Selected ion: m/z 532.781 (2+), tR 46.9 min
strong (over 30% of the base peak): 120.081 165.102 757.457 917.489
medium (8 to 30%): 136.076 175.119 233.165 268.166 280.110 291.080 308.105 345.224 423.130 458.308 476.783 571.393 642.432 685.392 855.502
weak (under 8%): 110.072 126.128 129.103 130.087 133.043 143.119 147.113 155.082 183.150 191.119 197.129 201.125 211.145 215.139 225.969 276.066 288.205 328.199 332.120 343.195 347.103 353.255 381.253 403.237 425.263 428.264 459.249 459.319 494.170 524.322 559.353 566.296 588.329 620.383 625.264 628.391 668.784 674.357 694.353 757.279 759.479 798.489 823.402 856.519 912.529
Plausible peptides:
#1 FC(cam)DALLGIR | 99%
Molecular formula: C47H77N13O13S; Theoretical neutral mass: 1063.5485 Da; Cleavages seen: 8 of 8; Order taken from the database: none
Explained peaks: 175.119 -> y1 | 288.205 -> y2 | 345.224 -> y3 | 458.308 -> y4 | 571.393 -> y5 | 642.432 -> y6 | 757.457 -> y7 | 917.489 -> y8 | 459.249 -> y8^2+ | 308.105 -> b2 | 423.130 -> b3 | 494.170 -> b4 | 328.199 -> y3-17 | 280.110 -> a2 | 276.066 -> internal C(cam)D | 347.103 -> internal C(cam)DA | 120.081 -> imm F | 133.043 -> imm C(cam)

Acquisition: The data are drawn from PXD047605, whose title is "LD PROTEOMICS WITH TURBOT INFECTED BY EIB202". This one is from Scophthalmus maximus. The sample: material: liver lipid droplets; time: 48 hours post-injection; treatment: PBS injection (control). Enzyme: trypsin. Fragment spectra were generated by HCD and measured on Q Exactive HF.